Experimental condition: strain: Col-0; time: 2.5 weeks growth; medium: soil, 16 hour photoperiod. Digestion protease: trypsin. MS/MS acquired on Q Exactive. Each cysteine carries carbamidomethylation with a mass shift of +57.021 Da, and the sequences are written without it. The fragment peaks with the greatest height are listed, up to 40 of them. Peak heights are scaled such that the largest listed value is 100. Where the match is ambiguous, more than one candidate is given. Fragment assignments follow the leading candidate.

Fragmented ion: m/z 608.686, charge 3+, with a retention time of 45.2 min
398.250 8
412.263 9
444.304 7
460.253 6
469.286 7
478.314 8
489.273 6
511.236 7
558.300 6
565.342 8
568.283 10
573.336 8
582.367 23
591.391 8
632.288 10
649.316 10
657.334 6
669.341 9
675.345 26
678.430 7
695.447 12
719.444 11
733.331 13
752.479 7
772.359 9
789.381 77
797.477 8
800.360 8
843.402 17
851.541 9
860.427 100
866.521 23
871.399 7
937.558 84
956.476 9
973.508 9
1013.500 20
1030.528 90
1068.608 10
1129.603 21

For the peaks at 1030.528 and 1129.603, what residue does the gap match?
A difference of 99.075 is observed; it matches valine (V), residue mass 99.068.

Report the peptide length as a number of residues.
18 residues.

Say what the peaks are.
y4: 489.273
y6: 675.345
y7: 789.381
y8: 860.427
y9: 973.508
y10: 1030.528
y11: 1129.603
b4: 412.263
b6: 582.367
b7: 695.447
b9: 851.541
y6-H2O: 657.334
y7-NH3: 772.359
y8-NH3: 843.402
y9-NH3: 956.476
y10-NH3: 1013.500
b6-NH3: 565.342
b7-NH3: 678.430

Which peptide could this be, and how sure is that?
LNALVALVGIANEGNSIR
Conf.: 0.99

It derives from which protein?
Homeobox-DDT domain protein RLT1 (RLT1, F4HY56), residues 954 to 971; the same sequence is also encoded elsewhere (other genes: 2).

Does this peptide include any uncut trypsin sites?
Missed sites: 0.

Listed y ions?
y4, y6, y7, y8, y9, y10 and y11.